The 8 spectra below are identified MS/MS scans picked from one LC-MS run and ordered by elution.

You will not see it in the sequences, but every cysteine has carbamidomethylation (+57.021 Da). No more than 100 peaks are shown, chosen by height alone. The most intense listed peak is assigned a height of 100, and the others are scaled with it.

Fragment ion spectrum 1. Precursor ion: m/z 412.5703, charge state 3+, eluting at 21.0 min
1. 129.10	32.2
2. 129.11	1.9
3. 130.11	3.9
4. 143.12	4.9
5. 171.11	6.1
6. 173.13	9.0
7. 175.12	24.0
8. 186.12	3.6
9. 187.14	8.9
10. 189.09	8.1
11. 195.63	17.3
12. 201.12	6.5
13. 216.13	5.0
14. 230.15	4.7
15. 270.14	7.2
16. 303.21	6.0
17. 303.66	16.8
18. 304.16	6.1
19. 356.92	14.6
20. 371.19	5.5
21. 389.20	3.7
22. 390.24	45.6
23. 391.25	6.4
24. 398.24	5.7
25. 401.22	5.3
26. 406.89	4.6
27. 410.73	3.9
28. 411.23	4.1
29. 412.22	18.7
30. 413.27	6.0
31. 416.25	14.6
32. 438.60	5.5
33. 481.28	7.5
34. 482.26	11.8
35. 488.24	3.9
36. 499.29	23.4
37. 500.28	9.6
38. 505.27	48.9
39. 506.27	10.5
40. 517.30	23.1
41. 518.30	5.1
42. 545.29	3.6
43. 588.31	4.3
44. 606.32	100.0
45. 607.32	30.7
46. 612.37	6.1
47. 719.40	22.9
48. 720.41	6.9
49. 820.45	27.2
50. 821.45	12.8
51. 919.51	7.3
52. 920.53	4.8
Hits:
1) KSTVTITDSKR | confident, 99%
Formula: C51H94N16O19
Monoisotopic mass: 1234.6881 Da
Protein: Titin (Ttn, A2ASS6)
Fragment matches:
int TV-28	173.13
y1	175.12
int ST	189.09
y3^2	195.63
int TV	201.12
b2	216.13
y2	303.21
y5^2	303.66
y5^2+i	304.16
int STVT	389.20
y3	390.24
y3+i	391.25
b4-18	398.24
parent-17^3	406.89
y7^2	410.73
y7^2+i	411.23
b4	416.25
y4-17	488.24
b5-18	499.29
y4	505.27
y4+i	506.27
b5	517.30
b5+i	518.30
y10-18^2	545.29
y5-18	588.31
y5	606.32
y5+i	607.32
b6-18	612.37
y6	719.40
y6+i	720.41
y7	820.45
y7+i	821.45
y8	919.51

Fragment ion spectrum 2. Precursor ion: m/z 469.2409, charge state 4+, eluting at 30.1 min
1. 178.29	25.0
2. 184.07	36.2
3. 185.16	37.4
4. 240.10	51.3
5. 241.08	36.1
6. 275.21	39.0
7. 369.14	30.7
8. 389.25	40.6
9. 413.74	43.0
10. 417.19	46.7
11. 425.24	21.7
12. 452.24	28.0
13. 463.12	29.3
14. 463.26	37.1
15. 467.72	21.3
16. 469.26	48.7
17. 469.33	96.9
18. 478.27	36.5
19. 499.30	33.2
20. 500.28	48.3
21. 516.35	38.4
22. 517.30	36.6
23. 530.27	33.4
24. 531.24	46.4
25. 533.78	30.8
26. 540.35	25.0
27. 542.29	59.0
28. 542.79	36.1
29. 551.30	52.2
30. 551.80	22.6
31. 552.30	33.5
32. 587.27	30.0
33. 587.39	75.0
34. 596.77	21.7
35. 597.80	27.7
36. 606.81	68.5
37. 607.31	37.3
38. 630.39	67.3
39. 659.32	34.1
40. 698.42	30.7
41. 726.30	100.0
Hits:
1) CKQLEEEQQALQK[GG]K | probable, 95%
Formula: C77H132N24O28S
Monoisotopic mass: 1872.9364 Da
Protein: Tropomyosin beta chain (Tpm2, P58774)
Fragment matches:
y2	389.25
b3	417.19
y3-18	499.30
y3-17	500.28
y3	517.30
b4	530.27
b9^2	587.27
y4	630.39
b5	659.32

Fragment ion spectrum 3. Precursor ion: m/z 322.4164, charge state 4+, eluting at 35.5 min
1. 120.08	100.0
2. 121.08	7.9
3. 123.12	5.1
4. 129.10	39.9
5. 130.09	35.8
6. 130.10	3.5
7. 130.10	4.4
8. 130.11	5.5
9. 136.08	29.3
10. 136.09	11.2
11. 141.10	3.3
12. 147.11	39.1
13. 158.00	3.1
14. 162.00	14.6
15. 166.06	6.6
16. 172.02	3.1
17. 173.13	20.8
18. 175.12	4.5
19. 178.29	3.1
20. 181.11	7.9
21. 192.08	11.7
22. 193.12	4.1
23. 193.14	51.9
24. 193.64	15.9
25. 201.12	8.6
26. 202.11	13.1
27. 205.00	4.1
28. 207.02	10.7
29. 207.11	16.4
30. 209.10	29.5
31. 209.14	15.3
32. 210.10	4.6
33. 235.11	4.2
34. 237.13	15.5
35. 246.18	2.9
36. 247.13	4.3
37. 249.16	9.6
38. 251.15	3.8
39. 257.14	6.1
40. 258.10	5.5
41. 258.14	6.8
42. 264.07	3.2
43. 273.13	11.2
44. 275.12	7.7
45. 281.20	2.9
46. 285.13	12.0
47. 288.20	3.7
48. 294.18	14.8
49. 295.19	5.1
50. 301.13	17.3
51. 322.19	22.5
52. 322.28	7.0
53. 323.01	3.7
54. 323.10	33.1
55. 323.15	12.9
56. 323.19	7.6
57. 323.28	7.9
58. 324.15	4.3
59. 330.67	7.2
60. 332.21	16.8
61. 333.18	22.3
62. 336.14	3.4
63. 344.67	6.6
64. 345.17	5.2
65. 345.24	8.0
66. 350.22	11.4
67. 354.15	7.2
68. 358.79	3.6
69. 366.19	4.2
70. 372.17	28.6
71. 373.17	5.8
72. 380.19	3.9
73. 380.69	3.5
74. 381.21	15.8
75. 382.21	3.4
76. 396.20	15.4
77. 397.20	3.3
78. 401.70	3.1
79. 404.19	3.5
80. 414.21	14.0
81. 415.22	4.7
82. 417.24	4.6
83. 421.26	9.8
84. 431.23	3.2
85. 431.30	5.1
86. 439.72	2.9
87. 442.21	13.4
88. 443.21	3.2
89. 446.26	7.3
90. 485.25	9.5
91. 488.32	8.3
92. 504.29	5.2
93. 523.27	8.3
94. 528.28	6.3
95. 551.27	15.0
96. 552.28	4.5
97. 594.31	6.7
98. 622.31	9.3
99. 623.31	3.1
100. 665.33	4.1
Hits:
1) AHYLHHFSFK | confident, 99%
Formula: C63H83N17O13
Monoisotopic mass: 1285.6356 Da
Protein: GPI-linked NAD(P)(+)--arginine ADP-ribosyltransferase 1 (Art1, Q60935)
Fragment matches:
immonium F	120.08
immonium F+i	121.08
y1-18	129.10
y1-17	130.09
y1-18+i	130.10
immonium Y	136.08
y1	147.11
a2	181.11
b2	209.10
b2+i	210.10
y2	294.18
y5^2	333.18
b3-18	354.15
b3	372.17
b3+i	373.17
b6^2	380.19
b6^2+i	380.69
y3	381.21
y3+i	382.21
y6^2	401.70
int HYL	414.21
int HYL+i	415.22
b4	485.25
y4	528.28
int HYLH	551.27
int HYLH+i	552.28
a5	594.31
b5	622.31
b5+i	623.31
y5	665.33

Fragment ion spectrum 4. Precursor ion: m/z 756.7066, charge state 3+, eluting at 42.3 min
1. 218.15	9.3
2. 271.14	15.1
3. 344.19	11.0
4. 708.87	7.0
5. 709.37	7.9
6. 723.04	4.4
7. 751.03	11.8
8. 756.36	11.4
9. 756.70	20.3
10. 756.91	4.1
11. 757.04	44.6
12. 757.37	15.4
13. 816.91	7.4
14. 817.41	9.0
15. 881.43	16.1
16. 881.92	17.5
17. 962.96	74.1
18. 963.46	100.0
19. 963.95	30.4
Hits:
1) TK[GG]YETDAIQRTEELEEAK | probable, 90%
Formula: C95H154N26O38
Monoisotopic mass: 2267.0917 Da
Fragment matches:
y2	218.15
b2	344.19
y12^2	708.87
y12^2+i	709.37
parent-17^3	751.03
parent^3	756.70
parent^3+i	757.04
parent^3+2i	757.37
y14^2	816.91
y14^2+i	817.41
y15^2	881.43
y15^2+i	881.92
y16^2	962.96
y16^2+i	963.46

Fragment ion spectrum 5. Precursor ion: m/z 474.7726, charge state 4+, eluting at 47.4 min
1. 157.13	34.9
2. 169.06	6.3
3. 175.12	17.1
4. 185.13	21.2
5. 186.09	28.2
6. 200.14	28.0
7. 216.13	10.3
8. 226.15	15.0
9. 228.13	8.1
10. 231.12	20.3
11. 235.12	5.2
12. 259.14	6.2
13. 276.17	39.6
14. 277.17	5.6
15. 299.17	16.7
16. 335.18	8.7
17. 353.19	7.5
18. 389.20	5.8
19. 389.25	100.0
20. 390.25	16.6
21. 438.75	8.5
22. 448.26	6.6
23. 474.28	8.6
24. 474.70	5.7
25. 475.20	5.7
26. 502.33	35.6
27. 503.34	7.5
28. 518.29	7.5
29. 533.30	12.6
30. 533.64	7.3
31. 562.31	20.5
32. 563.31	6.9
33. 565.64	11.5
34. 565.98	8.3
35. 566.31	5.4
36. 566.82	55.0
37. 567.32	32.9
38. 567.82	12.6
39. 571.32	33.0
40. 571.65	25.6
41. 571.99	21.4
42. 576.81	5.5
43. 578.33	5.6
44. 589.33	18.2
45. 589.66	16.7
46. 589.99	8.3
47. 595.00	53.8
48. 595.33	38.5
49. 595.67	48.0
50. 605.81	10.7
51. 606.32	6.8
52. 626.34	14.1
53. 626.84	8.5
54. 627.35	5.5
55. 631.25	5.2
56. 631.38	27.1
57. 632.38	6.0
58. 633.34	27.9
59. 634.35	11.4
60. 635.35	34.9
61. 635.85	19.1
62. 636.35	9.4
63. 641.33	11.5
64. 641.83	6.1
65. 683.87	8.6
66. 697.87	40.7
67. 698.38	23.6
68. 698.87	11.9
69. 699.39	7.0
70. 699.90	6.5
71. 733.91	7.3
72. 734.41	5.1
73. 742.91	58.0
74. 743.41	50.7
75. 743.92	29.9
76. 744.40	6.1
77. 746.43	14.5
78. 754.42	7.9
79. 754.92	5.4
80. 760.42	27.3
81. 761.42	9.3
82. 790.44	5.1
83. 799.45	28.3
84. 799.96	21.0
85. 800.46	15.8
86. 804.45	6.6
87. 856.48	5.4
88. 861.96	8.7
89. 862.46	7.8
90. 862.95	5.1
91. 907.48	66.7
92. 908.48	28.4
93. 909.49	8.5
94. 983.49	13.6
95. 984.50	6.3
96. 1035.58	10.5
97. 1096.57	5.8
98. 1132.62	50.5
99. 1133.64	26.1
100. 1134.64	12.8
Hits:
1) LANLSKHPKFEEILTR | confident, 99%
Formula: C86H142N24O24
Monoisotopic mass: 1895.0629 Da
Protein: Creatine kinase M-type (Ckm, P07310)
Fragment matches:
a2	157.13
y1	175.12
b2	185.13
int AN	186.09
int NL-28	200.14
int SK	216.13
int PK	226.15
int NL	228.13
int HP	235.12
y2-17	259.14
y2	276.17
y2+i	277.17
b3	299.17
int SKH-18	335.18
int SKH	353.19
y3	389.25
y3+i	390.25
y4	502.33
y4+i	503.34
y8^2	518.29
y13^3	533.30
y13^3+i	533.64
y9^2	566.82
y9^2+i	567.32
y9^2+2i	567.82
y14^3	571.32
y14^3+i	571.65
y14^3+2i	571.99
y15^3	595.00
y15^3+i	595.33
y15^3+2i	595.67
y10-18^2	626.34
y10-18^2+i	626.84
y10-18^2+2i	627.35
y5	631.38
y5+i	632.38
b11^2	633.34
y10^2	635.35
y10^2+i	635.85
y10^2+2i	636.35
b12^2	697.87
b12^2+i	698.38
b12^2+2i	698.87
y11^2	699.39
y12-18^2	733.91
y12-18^2+i	734.41
y12^2	742.91
y12^2+i	743.41
y12^2+2i	743.92
b7-18	746.43
b13^2	754.42
b13^2+i	754.92
y6	760.42
y6+i	761.42
y13-18^2	790.44
y13^2	799.45
y13^2+i	799.96
y13^2+2i	800.46
y14^2	856.48
y7	907.48
y7+i	908.48
y7+2i	909.49
y8	1035.58
y9	1132.62

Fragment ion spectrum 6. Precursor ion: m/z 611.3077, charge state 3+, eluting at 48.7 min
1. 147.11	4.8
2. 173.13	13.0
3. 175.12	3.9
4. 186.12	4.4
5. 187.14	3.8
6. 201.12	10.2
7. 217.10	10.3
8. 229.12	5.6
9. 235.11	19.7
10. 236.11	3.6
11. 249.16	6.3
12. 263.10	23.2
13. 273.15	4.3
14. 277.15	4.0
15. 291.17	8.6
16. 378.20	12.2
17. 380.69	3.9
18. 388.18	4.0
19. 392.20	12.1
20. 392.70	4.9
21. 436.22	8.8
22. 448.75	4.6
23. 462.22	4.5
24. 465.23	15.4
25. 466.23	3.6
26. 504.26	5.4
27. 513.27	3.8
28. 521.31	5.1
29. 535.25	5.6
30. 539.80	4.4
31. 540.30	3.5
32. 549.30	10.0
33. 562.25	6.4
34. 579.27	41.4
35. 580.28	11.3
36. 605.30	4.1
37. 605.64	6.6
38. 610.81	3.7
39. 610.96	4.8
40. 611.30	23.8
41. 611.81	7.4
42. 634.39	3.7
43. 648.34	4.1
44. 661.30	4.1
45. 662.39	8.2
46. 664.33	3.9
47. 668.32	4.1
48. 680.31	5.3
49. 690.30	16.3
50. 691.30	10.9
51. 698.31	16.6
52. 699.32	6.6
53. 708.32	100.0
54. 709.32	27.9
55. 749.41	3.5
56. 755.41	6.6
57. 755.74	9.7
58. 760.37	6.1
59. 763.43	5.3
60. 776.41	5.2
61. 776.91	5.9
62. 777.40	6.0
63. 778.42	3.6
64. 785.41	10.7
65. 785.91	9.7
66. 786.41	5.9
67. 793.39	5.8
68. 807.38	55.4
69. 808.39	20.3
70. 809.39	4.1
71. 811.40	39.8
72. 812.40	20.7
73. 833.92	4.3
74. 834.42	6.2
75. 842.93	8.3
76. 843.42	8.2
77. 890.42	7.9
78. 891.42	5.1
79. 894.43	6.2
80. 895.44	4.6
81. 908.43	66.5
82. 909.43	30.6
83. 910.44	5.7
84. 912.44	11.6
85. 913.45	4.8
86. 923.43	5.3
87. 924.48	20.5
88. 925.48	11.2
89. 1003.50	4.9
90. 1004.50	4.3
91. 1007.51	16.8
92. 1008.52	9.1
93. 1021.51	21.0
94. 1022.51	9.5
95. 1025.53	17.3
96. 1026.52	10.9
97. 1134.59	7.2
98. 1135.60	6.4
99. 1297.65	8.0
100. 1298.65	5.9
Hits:
1) FDSGKYILTVENSSGSK | confident, 99%
Formula: C80H126N20O29
Monoisotopic mass: 1830.9000 Da
Protein: Titin (Ttn, A2ASS6)
Fragment matches:
y1	147.11
int TV-28	173.13
int GK	186.12
int TV	201.12
int VE	229.12
a2	235.11
a2+i	236.11
int YI-28	249.16
b2	263.10
y3-18	273.15
int YI	277.15
y3	291.17
y4	378.20
int DSGK	388.18
int SGKY	436.22
y5	465.23
y5+i	466.23
b9-18^2	504.26
b9^2	513.27
b5	535.25
y6-17	562.25
y6	579.27
y6+i	580.28
parent-18^3	605.30
parent-17^3	605.64
parent^3	611.30
b6-18	680.31
y7-18	690.30
b6	698.31
b6+i	699.32
y7	708.32
y7+i	709.32
y15-18^2	776.41
y15-18^2+i	776.91
y15-18^2+2i	777.40
y15^2	785.41
y15^2+i	785.91
y15^2+2i	786.41
b7-18	793.39
y8	807.38
b7	811.40
b7+i	812.40
y16-18^2	833.92
y16-18^2+i	834.42
y16^2	842.93
y9-18	890.42
y9-18+i	891.42
y9	908.43
y9+i	909.43
y9+2i	910.44
b8	924.48
b8+i	925.48
y10-18	1003.50
y10-18+i	1004.50
b9-18	1007.51
b9-18+i	1008.52
y10	1021.51
y10+i	1022.51
b9	1025.53
b9+i	1026.52
y11	1134.59
y11+i	1135.60
y12	1297.65
y12+i	1298.65

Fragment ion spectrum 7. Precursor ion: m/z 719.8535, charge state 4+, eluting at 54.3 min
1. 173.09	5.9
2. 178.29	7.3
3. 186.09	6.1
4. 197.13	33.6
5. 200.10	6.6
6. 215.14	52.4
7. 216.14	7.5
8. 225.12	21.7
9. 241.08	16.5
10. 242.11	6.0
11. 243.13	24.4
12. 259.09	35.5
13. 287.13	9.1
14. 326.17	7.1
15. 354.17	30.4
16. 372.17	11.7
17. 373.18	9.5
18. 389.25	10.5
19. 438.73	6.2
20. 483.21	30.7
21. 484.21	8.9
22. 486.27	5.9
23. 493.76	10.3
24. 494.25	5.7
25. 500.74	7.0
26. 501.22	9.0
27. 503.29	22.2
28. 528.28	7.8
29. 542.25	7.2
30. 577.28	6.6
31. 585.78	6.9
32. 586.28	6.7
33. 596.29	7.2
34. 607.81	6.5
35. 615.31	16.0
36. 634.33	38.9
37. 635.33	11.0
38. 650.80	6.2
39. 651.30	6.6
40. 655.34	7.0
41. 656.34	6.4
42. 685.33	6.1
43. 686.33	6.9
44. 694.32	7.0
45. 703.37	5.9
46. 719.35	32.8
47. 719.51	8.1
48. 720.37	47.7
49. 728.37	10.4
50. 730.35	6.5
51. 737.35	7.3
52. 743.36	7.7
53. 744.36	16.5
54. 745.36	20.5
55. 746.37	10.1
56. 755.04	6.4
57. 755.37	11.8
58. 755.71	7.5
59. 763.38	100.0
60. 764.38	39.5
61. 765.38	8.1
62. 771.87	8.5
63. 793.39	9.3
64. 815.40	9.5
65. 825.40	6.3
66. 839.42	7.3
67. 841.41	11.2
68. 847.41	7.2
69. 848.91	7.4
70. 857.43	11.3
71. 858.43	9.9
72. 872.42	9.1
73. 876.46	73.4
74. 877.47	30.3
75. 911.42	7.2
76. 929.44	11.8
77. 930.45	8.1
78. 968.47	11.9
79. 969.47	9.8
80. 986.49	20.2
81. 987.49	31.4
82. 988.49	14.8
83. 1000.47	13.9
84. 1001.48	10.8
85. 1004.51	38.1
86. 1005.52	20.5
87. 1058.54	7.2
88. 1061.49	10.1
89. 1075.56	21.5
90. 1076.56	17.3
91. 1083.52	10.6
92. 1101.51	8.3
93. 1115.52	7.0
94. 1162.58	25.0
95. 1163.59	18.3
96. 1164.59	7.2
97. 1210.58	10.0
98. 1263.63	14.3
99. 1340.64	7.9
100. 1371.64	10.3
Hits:
1) ELEEISERLEEAGGATSAQIEMNK[GG]K | confident, 99%
Formula: C118H198N34O47S
Monoisotopic mass: 2875.3869 Da
Fragment matches:
int AT	173.09
int AGG	186.09
int AQ	200.10
a2	215.14
a2+i	216.14
b2-18	225.12
int EE-18	241.08
b2	243.13
int EE	259.09
int SAQ	287.13
b3-18	354.17
b3	372.17
y5-18^2	373.18
y2	389.25
y6^2	438.73
b4-18	483.21
b4-18+i	484.21
y3-17	486.27
y7-18^2	493.76
y7-17^2	494.25
b4	501.22
y3	503.29
int ERLE	528.28
b5-18	596.29
y4	634.33
y4+i	635.33
b13^2	743.36
y5-18	745.36
y5-18+i	746.37
y20^3	755.04
y20^3+i	755.37
y20^3+2i	755.71
y5	763.38
y5+i	764.38
b14^2	771.87
b16-18^2	848.91
y6	876.46
y6+i	877.47
b8-18	968.47
b8-18+i	969.47
b8	986.49
y7-17	987.49
y7-17+i	988.49
y7	1004.51
y7+i	1005.52
y8-17	1058.54
y8	1075.56
y8+i	1076.56
y9	1162.58
y9+i	1163.59
y9+2i	1164.59
b10-18	1210.58
y10	1263.63
b11-17	1340.64

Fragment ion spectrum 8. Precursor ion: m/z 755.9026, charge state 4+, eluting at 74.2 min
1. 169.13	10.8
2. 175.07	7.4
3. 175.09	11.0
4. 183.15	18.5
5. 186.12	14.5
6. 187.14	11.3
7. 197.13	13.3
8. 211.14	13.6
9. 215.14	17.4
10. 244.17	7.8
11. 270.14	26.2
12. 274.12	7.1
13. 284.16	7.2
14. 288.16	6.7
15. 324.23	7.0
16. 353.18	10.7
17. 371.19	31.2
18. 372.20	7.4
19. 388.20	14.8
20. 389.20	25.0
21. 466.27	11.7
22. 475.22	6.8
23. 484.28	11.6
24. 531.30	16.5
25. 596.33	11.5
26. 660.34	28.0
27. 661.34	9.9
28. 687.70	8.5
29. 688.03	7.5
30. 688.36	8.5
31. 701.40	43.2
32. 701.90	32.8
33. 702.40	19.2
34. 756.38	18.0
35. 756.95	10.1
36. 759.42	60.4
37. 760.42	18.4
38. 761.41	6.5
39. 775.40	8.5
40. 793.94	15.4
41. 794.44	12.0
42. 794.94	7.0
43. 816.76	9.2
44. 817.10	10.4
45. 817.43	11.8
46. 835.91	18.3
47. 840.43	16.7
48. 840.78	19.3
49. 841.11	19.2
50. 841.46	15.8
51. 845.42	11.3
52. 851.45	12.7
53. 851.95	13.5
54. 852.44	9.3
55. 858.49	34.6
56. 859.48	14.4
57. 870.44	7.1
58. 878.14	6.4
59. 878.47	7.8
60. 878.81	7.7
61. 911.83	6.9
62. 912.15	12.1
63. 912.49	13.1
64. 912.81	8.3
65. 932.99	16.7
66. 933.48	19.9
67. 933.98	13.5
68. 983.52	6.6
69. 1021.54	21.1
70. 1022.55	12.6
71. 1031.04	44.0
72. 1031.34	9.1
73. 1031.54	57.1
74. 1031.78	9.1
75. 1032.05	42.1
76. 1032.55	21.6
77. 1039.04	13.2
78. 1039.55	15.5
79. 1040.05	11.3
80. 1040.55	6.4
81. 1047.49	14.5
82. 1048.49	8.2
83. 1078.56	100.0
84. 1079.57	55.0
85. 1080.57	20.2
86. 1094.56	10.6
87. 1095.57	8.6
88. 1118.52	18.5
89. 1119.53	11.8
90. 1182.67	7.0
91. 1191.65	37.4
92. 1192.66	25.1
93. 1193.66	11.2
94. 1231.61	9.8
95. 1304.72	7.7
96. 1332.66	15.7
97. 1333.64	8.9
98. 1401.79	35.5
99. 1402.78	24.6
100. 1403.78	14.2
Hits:
1) SSITLAW[Oxidation]GKPVYDGGAPIIGYVVEMRPK | probable, 90%
2) SSITLAWGKP[Oxidation]VYDGGAPIIGYVVEMRPK | unlikely, 10%
The doubt is over which residue is modified.
Formula: C139H218N34O39S
Monoisotopic mass: 3019.5841 Da
Protein: Titin (Ttn, A2ASS6)
Fragment matches under the best match:
int PV-28	169.13
b2	175.07
int PI-28	183.15
int GK	186.12
int IT-28	187.14
int PV	197.13
int PI	211.14
int IT	215.14
y2	244.17
b3-18	270.14
int AW[Oxidation]	274.12
b3	288.16
int PII	324.23
b4-18	371.19
b4-18+i	372.20
int W[Oxidation]GK	388.20
b4	389.20
int PVYD	475.22
b5-18	484.28
y4	531.30
y10^2	596.33
y5	660.34
y5+i	661.34
y19^3	687.70
y19^3+i	688.03
y12^2	701.40
y12^2+i	701.90
y12^2+2i	702.40
y6	759.42
y6+i	760.42
y6+2i	761.41
b7	775.40
y15^2	793.94
y15^2+i	794.44
y15^2+2i	794.94
y22^3	816.76
y22^3+i	817.10
y23^3	840.43
y23^3+i	840.78
y23^3+2i	841.11
y7-17	841.46
y16^2	851.45
y16^2+i	851.95
y7	858.49
y24^3	878.14
y25^3	911.83
y17^2	932.99
y8	1021.54
y8+i	1022.55
y19^2	1031.04
y19^2+i	1031.54
y19^2+2i	1032.05
y19^2+3i	1032.55
y9	1078.56
y9+i	1079.57
y9+2i	1080.57
y10	1191.65
y10+i	1192.66
y10+2i	1193.66
y11	1304.72
y12	1401.79
y12+i	1402.78
y12+2i	1403.78

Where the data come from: Source species: Mus musculus. The study asks whether the muscle-specific E3 ubiquitin ligase MuRF1 is required for muscle wasting caused by pancreatic cancer. Wild-type and MuRF1 knockout mice received orthotopic KPC pancreatic tumor cells or saline (sham), and tibialis anterior muscles were collected over tumor progression. This dataset covers the ubiquitinome, measured on pooled muscle samples per group. enzyme=trypsin. Instrument used: Orbitrap Fusion Lumos. Fragmentation used: HCD.